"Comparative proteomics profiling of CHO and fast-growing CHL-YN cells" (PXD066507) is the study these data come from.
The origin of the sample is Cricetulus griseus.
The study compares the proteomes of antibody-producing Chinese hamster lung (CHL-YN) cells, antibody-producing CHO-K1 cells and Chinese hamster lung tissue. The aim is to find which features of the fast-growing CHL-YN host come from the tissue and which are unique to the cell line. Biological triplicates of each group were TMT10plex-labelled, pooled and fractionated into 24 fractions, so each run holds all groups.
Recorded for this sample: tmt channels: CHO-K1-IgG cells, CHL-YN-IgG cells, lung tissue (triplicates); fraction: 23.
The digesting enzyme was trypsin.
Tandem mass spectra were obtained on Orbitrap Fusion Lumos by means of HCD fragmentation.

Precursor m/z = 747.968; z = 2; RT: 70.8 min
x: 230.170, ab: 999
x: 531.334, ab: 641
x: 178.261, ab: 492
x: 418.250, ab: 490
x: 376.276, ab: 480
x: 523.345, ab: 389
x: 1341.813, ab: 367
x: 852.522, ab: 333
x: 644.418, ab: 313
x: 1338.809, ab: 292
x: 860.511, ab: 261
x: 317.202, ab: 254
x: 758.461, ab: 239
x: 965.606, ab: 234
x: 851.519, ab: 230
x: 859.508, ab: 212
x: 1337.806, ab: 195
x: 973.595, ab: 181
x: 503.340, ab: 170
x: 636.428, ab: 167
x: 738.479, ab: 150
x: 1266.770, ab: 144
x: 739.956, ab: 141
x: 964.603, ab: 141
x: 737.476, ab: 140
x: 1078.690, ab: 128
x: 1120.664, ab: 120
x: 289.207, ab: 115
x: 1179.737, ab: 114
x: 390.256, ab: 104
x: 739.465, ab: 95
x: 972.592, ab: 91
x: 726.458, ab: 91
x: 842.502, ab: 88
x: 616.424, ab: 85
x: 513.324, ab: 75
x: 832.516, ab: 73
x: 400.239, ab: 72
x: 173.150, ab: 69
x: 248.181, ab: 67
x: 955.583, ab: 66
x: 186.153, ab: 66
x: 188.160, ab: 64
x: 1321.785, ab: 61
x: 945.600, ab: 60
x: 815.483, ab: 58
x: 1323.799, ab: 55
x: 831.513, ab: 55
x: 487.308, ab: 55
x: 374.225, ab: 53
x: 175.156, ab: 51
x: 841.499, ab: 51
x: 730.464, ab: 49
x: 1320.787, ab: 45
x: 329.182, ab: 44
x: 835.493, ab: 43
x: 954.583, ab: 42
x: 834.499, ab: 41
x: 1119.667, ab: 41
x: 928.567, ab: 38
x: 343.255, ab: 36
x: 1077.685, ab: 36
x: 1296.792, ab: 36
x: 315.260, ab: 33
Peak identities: 230.170 (whole tag), 531.334 (b3), 418.250 (b2), 376.276 (y1), 523.345 (y2), 644.418 (b4), 317.202 (b1), 758.461 (b5), 851.519 (y5), 859.508 (b6), 503.340 (a3), 636.428 (y3), 964.603 (y6), 737.476 (y4), 289.207 (a1), 390.256 (a2), 972.592 (b7), 616.424 (a4), 513.324 (b3-H2O), 400.239 (b2-H2O), 831.513 (a6), 841.499 (b6-H2O), 730.464 (a5), 329.182 (INT internal), 954.583 (b7-H2O), 834.499 (y5-NH3), 1119.667 (b8), 1077.685 (y7)
Hits:
1. [TMT6plex]-STLINTLFK[TMT6plex] (prob. 99%)
Modified residues: a TMT 6/10/11-plex tag on the N-terminus and a TMT 6/10/11-plex tag on K9
Molecular formula: C64[13C]8H121N13[15N]2O18
Monoisotopic mass: 1493.9223 Da
Explained intensity: 56%
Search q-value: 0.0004
Measured neutral mass: 1493.921 Da